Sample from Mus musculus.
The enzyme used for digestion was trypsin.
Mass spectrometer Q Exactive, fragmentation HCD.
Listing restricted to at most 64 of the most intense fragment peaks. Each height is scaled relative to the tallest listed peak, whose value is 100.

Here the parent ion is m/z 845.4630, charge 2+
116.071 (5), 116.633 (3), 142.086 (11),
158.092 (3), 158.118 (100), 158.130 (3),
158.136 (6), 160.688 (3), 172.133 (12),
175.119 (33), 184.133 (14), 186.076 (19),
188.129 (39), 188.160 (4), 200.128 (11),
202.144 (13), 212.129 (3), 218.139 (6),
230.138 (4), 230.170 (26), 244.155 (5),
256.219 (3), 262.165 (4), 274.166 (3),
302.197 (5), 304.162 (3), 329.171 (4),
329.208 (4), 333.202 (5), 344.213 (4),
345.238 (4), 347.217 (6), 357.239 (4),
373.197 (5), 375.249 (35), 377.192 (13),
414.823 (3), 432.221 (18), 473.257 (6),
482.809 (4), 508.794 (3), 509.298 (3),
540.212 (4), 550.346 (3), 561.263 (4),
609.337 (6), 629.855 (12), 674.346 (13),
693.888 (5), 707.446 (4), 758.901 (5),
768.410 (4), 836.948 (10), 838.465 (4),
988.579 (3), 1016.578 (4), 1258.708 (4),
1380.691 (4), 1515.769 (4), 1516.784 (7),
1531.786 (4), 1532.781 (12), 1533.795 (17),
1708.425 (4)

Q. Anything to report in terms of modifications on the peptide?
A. Yep: a TMT 6/10/11-plex tag on the N-terminus and a TMT 6/10/11-plex tag on K3.

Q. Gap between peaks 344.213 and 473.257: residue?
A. Here the gap is 129.044, a match for glutamate (E) with its residue mass of 129.043.

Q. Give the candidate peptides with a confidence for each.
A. [TMT6plex]-NEK[TMT6plex]GEIEQER
Estimated confidence: 0.99
Competing matches: nothing close

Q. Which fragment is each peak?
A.
175.119	y1
230.170	whole tag
432.221	y3
674.346	y5
629.855	b7^2
836.948	parent-NH3^2
473.257	b2
609.337	y8^2
693.888	b8^2
344.213	b1
1258.708	b7
1016.578	b5
561.263	y4
988.579	a5
304.162	y2
158.092	y1-NH3
509.298	b5^2 isotope
508.794	b5^2

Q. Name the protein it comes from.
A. Plasma membrane calcium-transporting ATPase 2 (Atp2b2, Q9R0K7), residues 723 to 732 (shared; other genes: 2).